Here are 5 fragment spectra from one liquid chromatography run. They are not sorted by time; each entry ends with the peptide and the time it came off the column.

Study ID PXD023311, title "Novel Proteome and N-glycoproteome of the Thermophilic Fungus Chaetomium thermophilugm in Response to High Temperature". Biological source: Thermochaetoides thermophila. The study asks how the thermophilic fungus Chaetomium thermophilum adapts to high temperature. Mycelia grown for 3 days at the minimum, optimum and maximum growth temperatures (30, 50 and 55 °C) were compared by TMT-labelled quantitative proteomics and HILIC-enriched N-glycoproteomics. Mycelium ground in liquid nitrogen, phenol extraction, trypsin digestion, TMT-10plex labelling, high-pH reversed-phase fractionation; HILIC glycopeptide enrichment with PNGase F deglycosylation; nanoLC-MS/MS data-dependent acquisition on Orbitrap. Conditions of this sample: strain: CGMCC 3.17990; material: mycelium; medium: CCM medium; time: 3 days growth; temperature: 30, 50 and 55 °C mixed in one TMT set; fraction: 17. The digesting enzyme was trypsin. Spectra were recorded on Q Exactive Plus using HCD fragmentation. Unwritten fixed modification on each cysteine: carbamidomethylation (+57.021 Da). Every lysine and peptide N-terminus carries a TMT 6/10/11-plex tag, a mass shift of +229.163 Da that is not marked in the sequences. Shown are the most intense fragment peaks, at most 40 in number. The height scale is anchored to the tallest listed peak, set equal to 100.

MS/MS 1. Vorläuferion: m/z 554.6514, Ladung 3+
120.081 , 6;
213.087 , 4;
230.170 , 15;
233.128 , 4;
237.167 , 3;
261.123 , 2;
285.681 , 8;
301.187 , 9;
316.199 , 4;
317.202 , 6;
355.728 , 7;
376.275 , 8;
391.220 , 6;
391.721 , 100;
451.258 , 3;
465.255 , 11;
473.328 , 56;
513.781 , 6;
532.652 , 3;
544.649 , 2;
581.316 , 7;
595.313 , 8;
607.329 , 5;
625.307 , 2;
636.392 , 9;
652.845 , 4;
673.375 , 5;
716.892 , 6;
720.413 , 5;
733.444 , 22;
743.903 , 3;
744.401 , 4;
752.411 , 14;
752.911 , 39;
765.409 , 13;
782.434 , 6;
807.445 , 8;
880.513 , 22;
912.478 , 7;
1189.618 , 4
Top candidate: SPRPDFPYPK
Confidence in the match: firm
Peak annotations:
120.081 , 6 [Imm-F];
213.087 , 4 [internal-PD];
230.170 , 15 [intact tag];
233.128 , 4 [internal-PY-CO];
237.167 , 3 [y2++];
261.123 , 2 [internal-PY];
285.681 , 8 [b3++];
301.187 , 9 [?];
316.199 , 4 [?];
317.202 , 6 [b1+];
355.728 , 7 [?];
376.275 , 8 [y1+];
391.220 , 6 [?];
391.721 , 100 [b5++];
451.258 , 3 [?];
465.255 , 11 [b6++];
473.328 , 56 [y2+];
513.781 , 6 [b7++];
532.652 , 3 [?];
544.649 , 2 [?];
581.316 , 7 [?];
595.313 , 8 [b8++];
607.329 , 5 [?];
625.307 , 2 [?];
636.392 , 9 [y3+];
652.845 , 4 [?];
673.375 , 5 [y9++];
716.892 , 6 [?];
720.413 , 5 [?];
733.444 , 22 [y4+];
743.903 , 3 [?];
744.401 , 4 [?];
752.411 , 14 [?];
752.911 , 39 [?];
765.409 , 13 [b5-NH3+];
782.434 , 6 [b5+];
807.445 , 8 [?];
880.513 , 22 [y5+];
912.478 , 7 [b6-NH3+];
1189.618 , 4 [b8+]
Elution time: 17.4 minutes

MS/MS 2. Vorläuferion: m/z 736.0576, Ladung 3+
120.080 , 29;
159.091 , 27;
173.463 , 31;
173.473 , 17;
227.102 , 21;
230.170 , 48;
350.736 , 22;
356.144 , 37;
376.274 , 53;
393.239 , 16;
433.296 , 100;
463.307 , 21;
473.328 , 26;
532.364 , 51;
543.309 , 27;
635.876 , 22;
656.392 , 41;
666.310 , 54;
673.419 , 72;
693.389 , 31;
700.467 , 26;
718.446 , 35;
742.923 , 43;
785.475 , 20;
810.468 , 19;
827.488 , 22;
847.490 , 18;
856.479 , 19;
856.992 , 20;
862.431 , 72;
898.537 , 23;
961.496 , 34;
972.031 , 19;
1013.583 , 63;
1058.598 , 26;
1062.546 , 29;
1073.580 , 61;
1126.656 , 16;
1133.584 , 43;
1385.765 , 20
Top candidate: FCEPVVTAPEEWVGK
Confidence in the match: firm
Peak annotations:
120.080 , 29 [Imm-F];
159.091 , 27 [Imm-W];
173.463 , 31 [?];
173.473 , 17 [?];
227.102 , 21 [internal-EP];
230.170 , 48 [intact tag];
350.736 , 22 [?];
356.144 , 37 [internal-PEE];
376.274 , 53 [y1+];
393.239 , 16 [?];
433.296 , 100 [y2+];
463.307 , 21 [?];
473.328 , 26 [?];
532.364 , 51 [y3+];
543.309 , 27 [?];
635.876 , 22 [?];
656.392 , 41 [?];
666.310 , 54 [b3+];
673.419 , 72 [?];
693.389 , 31 [?];
700.467 , 26 [?];
718.446 , 35 [y4+];
742.923 , 43 [?];
785.475 , 20 [?];
810.468 , 19 [?];
827.488 , 22 [?];
847.490 , 18 [y5+];
856.479 , 19 [?];
856.992 , 20 [?];
862.431 , 72 [b5+];
898.537 , 23 [?];
961.496 , 34 [b6+];
972.031 , 19 [?];
1013.583 , 63 [?];
1058.598 , 26 [?];
1062.546 , 29 [b7+];
1073.580 , 61 [y7+];
1126.656 , 16 [?];
1133.584 , 43 [b8+];
1385.765 , 20 [?]
Elution time: 36.5 minutes

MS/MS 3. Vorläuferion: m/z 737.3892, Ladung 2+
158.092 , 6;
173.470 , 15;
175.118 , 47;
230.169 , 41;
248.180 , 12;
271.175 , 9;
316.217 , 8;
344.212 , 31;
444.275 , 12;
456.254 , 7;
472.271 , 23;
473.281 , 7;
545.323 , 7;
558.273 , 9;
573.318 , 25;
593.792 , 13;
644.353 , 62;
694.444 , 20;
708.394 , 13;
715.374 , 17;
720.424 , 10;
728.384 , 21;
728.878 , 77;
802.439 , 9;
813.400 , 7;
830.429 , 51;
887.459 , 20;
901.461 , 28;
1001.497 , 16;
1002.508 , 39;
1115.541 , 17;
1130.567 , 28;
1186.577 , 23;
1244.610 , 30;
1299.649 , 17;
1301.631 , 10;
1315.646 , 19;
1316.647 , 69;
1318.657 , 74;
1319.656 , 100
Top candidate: NQTAWGNNALR
Confidence in the match: firm
Peak annotations:
158.092 , 6 [y1-NH3+];
173.470 , 15 [?];
175.118 , 47 [y1+];
230.169 , 41 [intact tag];
248.180 , 12 [?];
271.175 , 9 [y2-NH3+];
316.217 , 8 [a1+];
344.212 , 31 [b1+];
444.275 , 12 [a2+];
456.254 , 7 [y4-NH3+];
472.271 , 23 [b2+];
473.281 , 7 [y4+];
545.323 , 7 [a3+];
558.273 , 9 [?];
573.318 , 25 [b3+];
593.792 , 13 [?];
644.353 , 62 [b4+];
694.444 , 20 [?];
708.394 , 13 [?];
715.374 , 17 [?];
720.424 , 10 [?];
728.384 , 21 [precursor-H2O++];
728.878 , 77 [precursor-NH3++];
802.439 , 9 [a5+];
813.400 , 7 [b5-NH3+];
830.429 , 51 [b5+];
887.459 , 20 [b6+];
901.461 , 28 [y8+];
1001.497 , 16 [b7+];
1002.508 , 39 [y9+];
1115.541 , 17 [b8+];
1130.567 , 28 [y10+];
1186.577 , 23 [b9+];
1244.610 , 30 [?];
1299.649 , 17 [b10+];
1301.631 , 10 [?];
1315.646 , 19 [?];
1316.647 , 69 [?];
1318.657 , 74 [?];
1319.656 , 100 [?]
Elution time: 16.1 minutes

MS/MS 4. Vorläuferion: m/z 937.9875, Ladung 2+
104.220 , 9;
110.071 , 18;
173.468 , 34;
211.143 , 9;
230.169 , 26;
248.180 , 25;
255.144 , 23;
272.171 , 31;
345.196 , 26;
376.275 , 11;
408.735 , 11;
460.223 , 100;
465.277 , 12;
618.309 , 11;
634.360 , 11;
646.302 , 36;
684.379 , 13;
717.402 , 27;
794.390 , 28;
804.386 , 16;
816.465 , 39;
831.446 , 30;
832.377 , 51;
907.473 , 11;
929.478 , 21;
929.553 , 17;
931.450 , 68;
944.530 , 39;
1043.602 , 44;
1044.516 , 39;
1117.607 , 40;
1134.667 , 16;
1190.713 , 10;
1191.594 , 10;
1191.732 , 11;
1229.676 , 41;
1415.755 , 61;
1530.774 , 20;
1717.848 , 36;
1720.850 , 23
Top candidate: DDWWVIFNQAVPR
Confidence in the match: firm
Peak annotations:
104.220 , 9 [?];
110.071 , 18 [?];
173.468 , 34 [?];
211.143 , 9 [?];
230.169 , 26 [intact tag];
248.180 , 25 [?];
255.144 , 23 [y2-NH3+];
272.171 , 31 [y2+];
345.196 , 26 [b1+];
376.275 , 11 [?];
408.735 , 11 [?];
460.223 , 100 [b2+];
465.277 , 12 [?];
618.309 , 11 [a3+];
634.360 , 11 [?];
646.302 , 36 [b3+];
684.379 , 13 [y6+];
717.402 , 27 [?];
794.390 , 28 [?];
804.386 , 16 [a4+];
816.465 , 39 [?];
831.446 , 30 [y7+];
832.377 , 51 [b4+];
907.473 , 11 [?];
929.478 , 21 [precursor-NH3++];
929.553 , 17 [?];
931.450 , 68 [b5+];
944.530 , 39 [y8+];
1043.602 , 44 [y9+];
1044.516 , 39 [?];
1117.607 , 40 [?];
1134.667 , 16 [?];
1190.713 , 10 [?];
1191.594 , 10 [b7+];
1191.732 , 11 [?];
1229.676 , 41 [y10+];
1415.755 , 61 [y11+];
1530.774 , 20 [y12+];
1717.848 , 36 [?];
1720.850 , 23 [?]
Elution time: 35.2 minutes

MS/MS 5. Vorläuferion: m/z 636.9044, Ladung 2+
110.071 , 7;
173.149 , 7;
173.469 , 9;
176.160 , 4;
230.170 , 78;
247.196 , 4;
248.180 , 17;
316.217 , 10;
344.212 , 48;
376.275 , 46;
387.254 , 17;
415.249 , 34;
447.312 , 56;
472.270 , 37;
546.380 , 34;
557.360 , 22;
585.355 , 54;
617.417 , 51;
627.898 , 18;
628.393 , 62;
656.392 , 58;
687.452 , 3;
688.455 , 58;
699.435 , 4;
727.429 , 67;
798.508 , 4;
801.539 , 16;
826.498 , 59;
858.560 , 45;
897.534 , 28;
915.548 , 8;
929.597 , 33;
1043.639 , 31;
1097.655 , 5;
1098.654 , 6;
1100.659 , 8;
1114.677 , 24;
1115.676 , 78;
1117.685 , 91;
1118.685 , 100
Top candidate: NAGLAAVAK
Confidence in the match: firm
Peak annotations:
110.071 , 7 [?];
173.149 , 7 [?];
173.469 , 9 [?];
176.160 , 4 [?];
230.170 , 78 [intact tag];
247.196 , 4 [?];
248.180 , 17 [?];
316.217 , 10 [a1+];
344.212 , 48 [b1+];
376.275 , 46 [y1+];
387.254 , 17 [a2+];
415.249 , 34 [b2+];
447.312 , 56 [y2+];
472.270 , 37 [b3+];
546.380 , 34 [y3+];
557.360 , 22 [a4+];
585.355 , 54 [b4+];
617.417 , 51 [y4+];
627.898 , 18 [precursor-H2O++];
628.393 , 62 [precursor-NH3++];
656.392 , 58 [b5+];
687.452 , 3 [?];
688.455 , 58 [y5+];
699.435 , 4 [a6+];
727.429 , 67 [b6+];
798.508 , 4 [?];
801.539 , 16 [y6+];
826.498 , 59 [b7+];
858.560 , 45 [y7+];
897.534 , 28 [b8+];
915.548 , 8 [?];
929.597 , 33 [y8+];
1043.639 , 31 [?];
1097.655 , 5 [?];
1098.654 , 6 [?];
1100.659 , 8 [?];
1114.677 , 24 [?];
1115.676 , 78 [?];
1117.685 , 91 [?];
1118.685 , 100 [?]
Elution time: 16.5 minutes